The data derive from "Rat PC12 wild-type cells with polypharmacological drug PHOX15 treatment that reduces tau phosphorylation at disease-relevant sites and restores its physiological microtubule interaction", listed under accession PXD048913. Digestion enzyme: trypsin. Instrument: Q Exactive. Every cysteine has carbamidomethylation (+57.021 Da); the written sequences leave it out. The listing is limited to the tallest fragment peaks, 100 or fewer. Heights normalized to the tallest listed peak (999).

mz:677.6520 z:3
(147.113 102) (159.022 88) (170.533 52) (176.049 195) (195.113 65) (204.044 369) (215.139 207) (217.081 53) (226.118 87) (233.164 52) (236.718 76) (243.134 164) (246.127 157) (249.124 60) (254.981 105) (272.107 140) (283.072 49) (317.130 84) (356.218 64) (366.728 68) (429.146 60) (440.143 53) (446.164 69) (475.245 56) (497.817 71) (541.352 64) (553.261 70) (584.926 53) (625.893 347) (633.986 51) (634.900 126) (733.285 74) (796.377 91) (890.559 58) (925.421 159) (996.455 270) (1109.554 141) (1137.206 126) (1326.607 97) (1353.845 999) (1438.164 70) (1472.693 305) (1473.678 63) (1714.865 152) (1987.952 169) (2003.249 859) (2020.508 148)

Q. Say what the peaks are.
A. 204.044 (b1) | 1472.693 (y12) | 996.455 (y8) | 176.049 (a1) | 925.421 (y7) | 1109.554 (y9) | 147.113 (y1) | 796.377 (y6) | 317.130 (b2) | 553.261 (y4) | 446.164 (b3) | 356.218 (int LEL)

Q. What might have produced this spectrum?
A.
1. (+43.01)-CLELFSELAEDKENYK (90%)